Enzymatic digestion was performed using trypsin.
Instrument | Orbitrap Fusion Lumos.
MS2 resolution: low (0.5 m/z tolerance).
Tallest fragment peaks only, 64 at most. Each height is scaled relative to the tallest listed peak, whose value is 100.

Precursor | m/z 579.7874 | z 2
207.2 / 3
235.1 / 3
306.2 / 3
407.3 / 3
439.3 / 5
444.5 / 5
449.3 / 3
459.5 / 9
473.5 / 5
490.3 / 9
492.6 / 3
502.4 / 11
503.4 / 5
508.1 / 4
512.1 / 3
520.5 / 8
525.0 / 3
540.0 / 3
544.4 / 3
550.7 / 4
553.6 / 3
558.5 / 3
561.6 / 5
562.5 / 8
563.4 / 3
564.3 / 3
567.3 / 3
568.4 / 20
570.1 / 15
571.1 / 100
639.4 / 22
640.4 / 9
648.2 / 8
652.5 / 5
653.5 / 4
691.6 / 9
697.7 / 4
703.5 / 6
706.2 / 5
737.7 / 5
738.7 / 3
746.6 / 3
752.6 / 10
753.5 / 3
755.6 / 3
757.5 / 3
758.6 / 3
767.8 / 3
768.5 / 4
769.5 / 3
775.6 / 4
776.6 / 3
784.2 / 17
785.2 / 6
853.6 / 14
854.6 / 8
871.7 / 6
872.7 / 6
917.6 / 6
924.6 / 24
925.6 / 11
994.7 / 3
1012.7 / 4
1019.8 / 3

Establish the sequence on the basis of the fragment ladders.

Precursor at m/z 579.7874 and 2+, hence neutral mass 1157.560 Da.

Beginning at water plus a proton (19.018), read the y ions from the C-terminus:
y? 439.3: +420.3 = a gap that this step does not resolve
y? 568.4: +129.1 = E
y? 639.4: +71.0 = A
y? 752.6: +113.2 = L/I
y? 853.6: +101.0 = T
y? 924.6: +71.0 = A
Spacing between the final y ion and MH+: 234.0 = a gap that this step does not resolve

b series | from N-terminus | start H+ (1.007):
b? 306.2: +305.2 = a gap that this step does not resolve
b? 407.3: +101.1 = T
b? 520.5: +113.2 = L/I
b? 1012.7: +492.2 = a gap that this step does not resolve
Gap between the last b ion and the whole peptide (MH+, less water): 127.9 = K/Q

Given the precursor mass, the b ion at 1012.7 and the y ion at 439.3 break bonds that are 292.4 apart: a gap that could be E + Y

Partial sequence: <gap 234.0>ATLAE<gap 292.4>(K/Q). L stands for leucine or isoleucine, which have the same mass.

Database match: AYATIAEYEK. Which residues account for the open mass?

AY weighs 234.100, for the gap of 234.0.
YE weighs 292.106, for the gap of 292.4.
Its calculated mass is 1157.560 Da, and the precursor gives 1157.560.

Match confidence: very strong, 99%
Marked peaks: {"a2": 207.2, "b3": 306.2, "b4": 407.3, "y3": 439.3, "b5-18": 502.4, "b5-18 iso1": 503.4, "b5": 520.5, "y9^2+": 544.4, "y4": 568.4, "prec-18^2+": 571.1, "y5": 639.4, "y5 iso1": 640.4, "y6": 752.6, "y6 iso1": 753.5, "y7": 853.6, "y7 iso1": 854.6, "y8": 924.6, "y8 iso1": 925.6, "b9": 1012.7}